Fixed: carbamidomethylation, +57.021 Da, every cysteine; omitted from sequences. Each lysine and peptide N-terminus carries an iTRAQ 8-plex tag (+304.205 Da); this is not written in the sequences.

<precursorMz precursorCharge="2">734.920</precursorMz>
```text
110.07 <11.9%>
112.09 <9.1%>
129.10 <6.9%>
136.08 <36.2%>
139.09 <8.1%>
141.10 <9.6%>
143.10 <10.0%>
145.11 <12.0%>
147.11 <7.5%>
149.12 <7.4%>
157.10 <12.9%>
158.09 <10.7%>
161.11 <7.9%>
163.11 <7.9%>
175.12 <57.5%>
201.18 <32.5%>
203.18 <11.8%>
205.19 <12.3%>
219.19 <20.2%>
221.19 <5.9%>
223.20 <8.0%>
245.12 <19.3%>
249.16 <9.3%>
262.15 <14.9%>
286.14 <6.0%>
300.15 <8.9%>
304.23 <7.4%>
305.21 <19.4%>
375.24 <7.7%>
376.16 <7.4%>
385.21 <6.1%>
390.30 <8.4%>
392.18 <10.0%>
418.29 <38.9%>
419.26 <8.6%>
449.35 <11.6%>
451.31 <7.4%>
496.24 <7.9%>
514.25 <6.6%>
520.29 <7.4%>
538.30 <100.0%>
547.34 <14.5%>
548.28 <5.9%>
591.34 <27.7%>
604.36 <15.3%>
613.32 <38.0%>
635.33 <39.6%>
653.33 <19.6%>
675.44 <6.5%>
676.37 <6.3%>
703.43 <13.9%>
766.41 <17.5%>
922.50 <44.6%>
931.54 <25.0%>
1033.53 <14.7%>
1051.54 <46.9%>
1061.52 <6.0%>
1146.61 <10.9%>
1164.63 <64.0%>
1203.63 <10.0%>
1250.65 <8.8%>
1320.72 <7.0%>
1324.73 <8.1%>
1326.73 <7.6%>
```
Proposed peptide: IEGVLDYISR - 99%
Molecular formula: C59[13C]7H109N16[15N]O20
Calculated monoisotopic mass: 1467.8240 Da
Matched intensity: 55%
Source protein: Vacuolar ATP synthase subunit D (PHATRDRAFT_51058, B7G360)
Location: 176-185
Organism: Phaeodactylum tricornutum
Neutral mass: 1467.825 Da
Order not shown by the fragments: none
Annotated peaks:
| m/z | ion |
|---|---|
| 175.12 | y1 +R |
| 262.15 | y2 +S |
| 375.24 | y3 +I |
| 538.30 | y4 +Y |
| 653.33 | y5 +D |
| 766.41 | y6 +L |
| 922.50 | y8 +GV |
| 1051.54 | y9 +E |
| 418.29 | b1 +I |
| 547.34 | b2 +E |
| 604.36 | b3 +G |
| 703.43 | b4 +V |
| 931.54 | b6 +LD |
| 158.09 | y1-NH3 |
| 245.12 | y2-NH3 |
| 520.29 | y4-H2O |
| 1033.53 | y9-H2O |
| 390.30 | a1 |
| 675.44 | a4 |
| 129.10 | int. GV-CO |
| 157.10 | int. GV |
| 286.14 | int. EGV |
| 385.21 | int. GVLD |
| 392.18 | int. LDY |
| 112.09 | R-NH3 immonium |
| 136.08 | Y immonium |
| 305.21 | tag ion |

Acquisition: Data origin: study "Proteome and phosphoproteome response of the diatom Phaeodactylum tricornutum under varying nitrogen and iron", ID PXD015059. Source organism: Phaeodactylum tricornutum. Sample conditions: material: cells. The digestion used trypsin. The instrument was LTQ Orbitrap Velos.